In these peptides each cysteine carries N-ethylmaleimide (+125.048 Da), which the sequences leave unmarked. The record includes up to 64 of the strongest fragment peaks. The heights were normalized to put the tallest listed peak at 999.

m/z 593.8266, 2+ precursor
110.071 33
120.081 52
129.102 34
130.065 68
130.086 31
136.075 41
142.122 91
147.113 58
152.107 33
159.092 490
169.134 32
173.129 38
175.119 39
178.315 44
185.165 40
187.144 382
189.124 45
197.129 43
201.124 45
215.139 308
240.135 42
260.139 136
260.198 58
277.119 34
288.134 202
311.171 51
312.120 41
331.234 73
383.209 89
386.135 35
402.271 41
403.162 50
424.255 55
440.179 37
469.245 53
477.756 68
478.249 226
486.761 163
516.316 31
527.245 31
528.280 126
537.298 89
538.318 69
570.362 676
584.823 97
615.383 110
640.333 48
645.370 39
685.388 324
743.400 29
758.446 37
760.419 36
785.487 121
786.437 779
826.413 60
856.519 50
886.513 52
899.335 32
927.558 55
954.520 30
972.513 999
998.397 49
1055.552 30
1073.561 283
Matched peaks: y1-H2O 129.10, y1-NH3 130.09, y1 147.11, imm(W) 159.09, a2 187.14, b2-H2O 197.13, b2 215.14, int(PAA) 240.14, int(TW-CO) 260.14, y2 260.20, int(TW) 288.13, int(PAAA) 311.17, y3 331.23, b3-H2O 383.21, y4 402.27, int(WTD) 403.16, int(PAAAL) 424.26, y9-H2O²⁺ 477.76, y9-NH3²⁺ 478.25, y9²⁺ 486.76, y10-H2O²⁺ 528.28, y6 570.36, parent-H2O²⁺ 584.82, y7 685.39, y8 786.44, y9 972.51, y10-H2O 1055.55, y10 1073.56
Putative peptide: ITWTDPAAALK, 0.99
Calculated mass: 1185.6394 Da; Error: -0.6 ppm; Share of listed intensity explained: 77%; Neutral mass: 1185.639 Da; Order not shown by the fragments: P6-A7

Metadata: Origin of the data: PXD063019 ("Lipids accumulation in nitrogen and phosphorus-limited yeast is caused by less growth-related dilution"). Species listed for the study: Yarrowia lipolytica and Rhodotorula toruloides. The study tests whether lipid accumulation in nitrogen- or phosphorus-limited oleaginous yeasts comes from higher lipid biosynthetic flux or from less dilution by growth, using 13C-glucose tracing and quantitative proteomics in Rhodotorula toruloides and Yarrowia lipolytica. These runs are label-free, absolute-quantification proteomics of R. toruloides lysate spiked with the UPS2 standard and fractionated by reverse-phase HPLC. Sample details: strain: IFO0880; material: cells; method: label-free data-dependent acquisition, Orbitrap Fusion Lumos. The digestion used trypsin. Precursors were fragmented using HCD.